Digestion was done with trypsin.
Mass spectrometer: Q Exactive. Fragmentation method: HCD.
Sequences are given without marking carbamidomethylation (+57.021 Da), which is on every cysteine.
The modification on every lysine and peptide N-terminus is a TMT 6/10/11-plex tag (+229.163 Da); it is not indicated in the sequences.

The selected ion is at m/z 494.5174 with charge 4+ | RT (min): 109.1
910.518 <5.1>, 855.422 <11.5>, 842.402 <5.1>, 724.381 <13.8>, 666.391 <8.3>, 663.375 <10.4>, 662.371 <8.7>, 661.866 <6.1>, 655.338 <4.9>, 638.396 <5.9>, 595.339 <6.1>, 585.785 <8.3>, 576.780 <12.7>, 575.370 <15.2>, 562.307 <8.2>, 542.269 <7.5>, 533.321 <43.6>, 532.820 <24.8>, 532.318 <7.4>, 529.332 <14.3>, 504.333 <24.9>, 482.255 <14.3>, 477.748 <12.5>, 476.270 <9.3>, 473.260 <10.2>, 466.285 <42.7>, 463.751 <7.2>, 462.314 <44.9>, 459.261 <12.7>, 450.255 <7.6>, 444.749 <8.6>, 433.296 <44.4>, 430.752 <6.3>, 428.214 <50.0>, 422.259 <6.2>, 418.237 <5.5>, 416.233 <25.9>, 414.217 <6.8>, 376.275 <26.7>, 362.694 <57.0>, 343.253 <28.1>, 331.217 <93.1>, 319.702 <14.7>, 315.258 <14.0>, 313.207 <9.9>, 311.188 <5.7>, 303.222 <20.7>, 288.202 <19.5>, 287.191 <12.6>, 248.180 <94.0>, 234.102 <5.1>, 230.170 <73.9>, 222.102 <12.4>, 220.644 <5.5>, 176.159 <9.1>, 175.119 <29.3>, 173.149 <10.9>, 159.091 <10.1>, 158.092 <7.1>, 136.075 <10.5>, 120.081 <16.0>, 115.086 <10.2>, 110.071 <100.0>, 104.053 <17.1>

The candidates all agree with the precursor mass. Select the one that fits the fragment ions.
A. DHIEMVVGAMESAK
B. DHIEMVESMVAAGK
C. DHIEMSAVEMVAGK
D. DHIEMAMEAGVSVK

B - DHIEMVESMVAAGK. Matches among the b and y ions: 9 for A, 13 for B, 9 for C and 7 for D.

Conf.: very likely
Assigned peaks: 104.053 immonium M | 110.071 immonium H | 230.170 tag ion | 362.694 b4++ | 376.275 y1 | 428.214 b5++ | 433.296 y2 | 477.748 b6++ | 482.255 b2 | 504.333 y3 | 542.269 b7++ | 575.370 y4 | 576.780 b8-H2O++ | 585.785 b8++ | 595.339 b3 | 724.381 b4 | 855.422 b5